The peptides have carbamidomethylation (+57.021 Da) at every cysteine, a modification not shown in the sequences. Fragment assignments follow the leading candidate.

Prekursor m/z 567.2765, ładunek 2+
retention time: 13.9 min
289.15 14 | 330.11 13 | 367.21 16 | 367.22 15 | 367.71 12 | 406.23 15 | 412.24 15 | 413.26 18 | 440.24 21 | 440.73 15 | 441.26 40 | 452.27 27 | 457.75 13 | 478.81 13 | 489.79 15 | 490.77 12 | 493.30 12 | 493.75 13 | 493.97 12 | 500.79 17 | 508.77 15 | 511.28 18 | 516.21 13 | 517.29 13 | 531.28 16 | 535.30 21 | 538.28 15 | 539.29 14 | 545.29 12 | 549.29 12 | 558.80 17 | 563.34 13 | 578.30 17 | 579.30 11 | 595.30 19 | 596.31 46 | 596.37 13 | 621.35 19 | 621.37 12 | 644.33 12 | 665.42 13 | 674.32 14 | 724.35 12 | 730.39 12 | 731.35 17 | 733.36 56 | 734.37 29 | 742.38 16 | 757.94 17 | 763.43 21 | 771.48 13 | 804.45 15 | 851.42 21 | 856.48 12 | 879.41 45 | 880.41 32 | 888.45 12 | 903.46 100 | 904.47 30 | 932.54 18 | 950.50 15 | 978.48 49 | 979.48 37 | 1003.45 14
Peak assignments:
539.29,y4
596.31,y5
733.36,y6
367.21,y6++
903.46,y8
452.27,y8++
538.28,b5
595.30,b6
742.38,b7
879.41,b8
978.48,b9
724.35,b7-H2O
734.37,y6 13C
880.41,b8 13C
904.47,y8 13C
979.48,b9 13C
First choice: TEGLHGFHVH 99%
Elemental formula: C51H72N16O14
Theoretical neutral mass: 1132.5414 Da
Precursor mass error: -2.6 ppm
Source protein: Superoxide dismutase [Cu-Zn] (SOD1, P00441)
Residues: 40-49
Taxon: Homo sapiens
Specificity: one end was not made by the enzyme

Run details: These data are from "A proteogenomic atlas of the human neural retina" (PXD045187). This sample is of Homo sapiens origin. Experimental condition: material: neural retina; clinical group: healthy (no visual impairment). Protease for the digest: chymotrypsin. Instrument for these spectra: timsTOF Pro 2. Fragments were measured at unit resolution, so match them within 0.5 m/z.